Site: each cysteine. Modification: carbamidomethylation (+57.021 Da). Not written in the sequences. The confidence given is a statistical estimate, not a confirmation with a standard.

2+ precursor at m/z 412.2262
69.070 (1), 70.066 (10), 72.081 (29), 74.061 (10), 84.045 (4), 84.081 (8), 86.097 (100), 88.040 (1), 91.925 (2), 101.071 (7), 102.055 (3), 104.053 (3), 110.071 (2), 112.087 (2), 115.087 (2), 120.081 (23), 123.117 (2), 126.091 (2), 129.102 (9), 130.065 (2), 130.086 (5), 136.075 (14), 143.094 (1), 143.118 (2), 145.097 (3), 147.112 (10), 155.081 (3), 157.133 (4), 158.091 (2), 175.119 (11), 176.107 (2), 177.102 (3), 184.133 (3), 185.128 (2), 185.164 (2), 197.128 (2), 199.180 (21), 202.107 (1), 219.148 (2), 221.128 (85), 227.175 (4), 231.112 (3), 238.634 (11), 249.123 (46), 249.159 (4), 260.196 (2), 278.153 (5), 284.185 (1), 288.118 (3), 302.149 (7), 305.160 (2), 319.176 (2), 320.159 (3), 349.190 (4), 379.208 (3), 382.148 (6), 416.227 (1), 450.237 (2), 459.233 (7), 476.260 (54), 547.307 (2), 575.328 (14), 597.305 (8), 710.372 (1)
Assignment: TFVPGFR
Reliability: 0.70
Could also be: FTVPGFR (prob. 0.25)
Fragment annotation for the first candidate: P immonium = 70.066; V immonium = 72.081; a1 = 74.061; R-17 immonium = 112.087; F immonium = 120.081; int. PG = 155.081; y1-17 = 158.091; y1 = 175.119; int. VP = 197.128; a2 = 221.128; b2-18 = 231.112; y4^2 = 238.634; b2 = 249.123; int. PGF = 302.149; y2-17 = 305.160; y3 = 379.208; y4-17 = 459.233; y4 = 476.260; y5 = 575.328

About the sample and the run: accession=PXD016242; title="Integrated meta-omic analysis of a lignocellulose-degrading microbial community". Recorded for this sample: organism: SEM1b microbial consortium (Ruminiclostridium thermocellum, Coprothermobacter proteolyticus, Methanothermobacter thermautotrophicus and others); material: cells from culture; medium: spruce cellulose medium; time: 18 h. Peptides were produced with trypsin as the protease. Precursors were fragmented using HCD; instrument: Q Exactive.